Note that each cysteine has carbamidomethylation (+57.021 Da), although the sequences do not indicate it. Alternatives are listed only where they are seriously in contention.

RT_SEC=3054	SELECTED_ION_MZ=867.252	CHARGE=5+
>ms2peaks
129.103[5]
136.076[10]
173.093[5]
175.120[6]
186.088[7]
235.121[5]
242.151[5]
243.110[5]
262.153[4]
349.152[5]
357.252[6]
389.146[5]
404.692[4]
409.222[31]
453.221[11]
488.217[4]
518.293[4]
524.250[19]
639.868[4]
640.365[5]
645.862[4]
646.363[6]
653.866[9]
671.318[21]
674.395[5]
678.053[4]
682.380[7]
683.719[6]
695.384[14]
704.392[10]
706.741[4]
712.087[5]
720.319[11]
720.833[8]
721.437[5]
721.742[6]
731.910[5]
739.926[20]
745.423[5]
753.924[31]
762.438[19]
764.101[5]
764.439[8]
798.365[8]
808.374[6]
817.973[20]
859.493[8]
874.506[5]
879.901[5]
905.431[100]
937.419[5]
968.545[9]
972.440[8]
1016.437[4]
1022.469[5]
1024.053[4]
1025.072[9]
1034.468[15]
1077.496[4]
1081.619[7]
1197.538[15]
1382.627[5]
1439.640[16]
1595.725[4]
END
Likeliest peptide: VNRRMQHITGLTVKTAELLQVANYGVGGQYEPHFDFSR
Probability: 0.99
Other possibilities: none
Chemical formula: C192H299N57O56S
Monoisotopic mass: 4331.2022 Da
Bonds covered: 23 of 37
Organism: Homo sapiens
Observed mass: 4331.224 Da
Order taken from the database: V1-I8, T9-L11, T15-E17, A22-N23, G25-V26, G28-Q29
Fragment ions:
Imm-Y	136.076
int. TA	173.093
y1	175.120
int. AN	186.088
int. PH	235.121
int. LQ	242.151
int. GGQ	243.110
y2	262.153
int. ANY	349.152
y6++	404.692
y3	409.222
y7++	453.221
b8++	518.293
y4	524.250
b11++	653.866
y5	671.318
b18+++	683.719
b12-H2O++	695.384
b12++	704.392
y12++	720.319
b13++	753.924
b20+++	764.101
b20+++ 13C	764.439
y14++	798.365
y6	808.374
b14++	817.973
b15-H2O++	859.493
y15++	879.901
y7	905.431
b17++	968.545
y17++	972.440
b18++	1025.072
y8	1034.468
y19-NH3++	1077.496
b19++	1081.619
y9	1197.538
y11	1382.627
y12	1439.640
y14	1595.725

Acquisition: Organism: Homo sapiens. Enzyme: trypsin. Fragmentation was carried out by HCD.